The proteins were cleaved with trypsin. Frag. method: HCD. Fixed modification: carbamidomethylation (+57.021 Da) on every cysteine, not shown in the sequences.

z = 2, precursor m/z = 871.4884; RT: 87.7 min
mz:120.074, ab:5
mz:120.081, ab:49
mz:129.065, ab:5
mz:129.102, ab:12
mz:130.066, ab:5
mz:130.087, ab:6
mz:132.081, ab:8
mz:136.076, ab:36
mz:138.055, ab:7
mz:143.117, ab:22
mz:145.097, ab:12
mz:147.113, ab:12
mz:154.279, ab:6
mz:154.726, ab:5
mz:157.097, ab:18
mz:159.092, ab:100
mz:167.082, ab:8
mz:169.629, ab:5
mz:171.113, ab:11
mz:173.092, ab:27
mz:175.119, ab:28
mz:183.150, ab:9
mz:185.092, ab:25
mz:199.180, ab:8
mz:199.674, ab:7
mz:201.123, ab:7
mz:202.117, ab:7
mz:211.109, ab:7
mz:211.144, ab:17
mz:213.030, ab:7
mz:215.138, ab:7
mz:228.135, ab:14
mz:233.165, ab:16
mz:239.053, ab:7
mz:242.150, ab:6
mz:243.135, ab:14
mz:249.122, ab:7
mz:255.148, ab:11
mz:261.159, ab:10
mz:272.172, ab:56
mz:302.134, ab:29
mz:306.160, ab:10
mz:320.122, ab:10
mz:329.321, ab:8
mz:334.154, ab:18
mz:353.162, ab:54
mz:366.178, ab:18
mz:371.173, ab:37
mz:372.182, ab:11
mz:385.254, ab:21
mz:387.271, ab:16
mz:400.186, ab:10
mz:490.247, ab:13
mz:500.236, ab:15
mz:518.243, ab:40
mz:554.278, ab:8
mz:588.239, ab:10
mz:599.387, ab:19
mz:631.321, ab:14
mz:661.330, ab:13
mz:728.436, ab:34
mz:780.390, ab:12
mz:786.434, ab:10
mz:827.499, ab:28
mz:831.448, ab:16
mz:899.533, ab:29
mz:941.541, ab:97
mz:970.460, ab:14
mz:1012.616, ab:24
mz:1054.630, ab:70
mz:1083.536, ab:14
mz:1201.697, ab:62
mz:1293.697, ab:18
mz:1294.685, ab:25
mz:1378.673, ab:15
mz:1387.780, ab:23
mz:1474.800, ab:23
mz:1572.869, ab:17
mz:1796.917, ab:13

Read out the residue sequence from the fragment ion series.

The precursor appears at m/z 871.4884 with charge 2+; its neutral mass is 1740.962 Da.

Take water plus a proton (19.018) as the start and read the y series from the C-terminus:
y1 175.119: +156.101 = R
y2 272.172: +97.053 = P
y3 385.254: +113.082 = L/I
y5 599.387: +214.133 = a gap (could be L/I + T, in either order)
y6 728.436: +129.049 = E
y7 827.499: +99.063 = V
y8 941.541: +114.042 = N
y9 1054.630: +113.089 = L/I
y10 1201.697: +147.067 = F
y11 1387.780: +186.083 = W
y12 1474.800: +87.020 = S
What remains between the final y ion and the whole peptide (MH+)? 267.17 = a gap, not read here

That gives [267.17]SWFLNVE[214.133]LPR; these steps do not settle the rest. Mass does not tell L from I, so L stands for either.

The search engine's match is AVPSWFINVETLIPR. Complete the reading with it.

267.17: AVP, 267.158 by calculation
214.133: TL, 214.132 by calculation
Whole peptide: calculated 1740.956 Da, measured 1740.962.

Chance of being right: 99%
Annotated peaks: 120.08 (F immonium), 143.12 (a2), 157.10 (int PS-CO), 159.09 (W immonium), 167.08 (int PS-H2O), 171.11 (b2), 175.12 (y1), 183.15 (int IP-CO), 185.09 (int PS), 211.14 (int IP), 215.14 (int TL), 228.14 (int IN), 233.17 (int FI-CO), 255.15 (y2-NH3), 261.16 (int FI), 272.17 (y2), 306.16 (int WF-CO), 334.15 (int WF), 353.16 (int PSW-H2O), 371.17 (int PSW), 385.25 (y3), 518.24 (int PSWF), 599.39 (y5), 631.32 (int PSWFI), 728.44 (y6), 786.43 (y13++), 827.50 (y7), 941.54 (y8), 1054.63 (y9), 1201.70 (y10), 1387.78 (y11), 1474.80 (y12)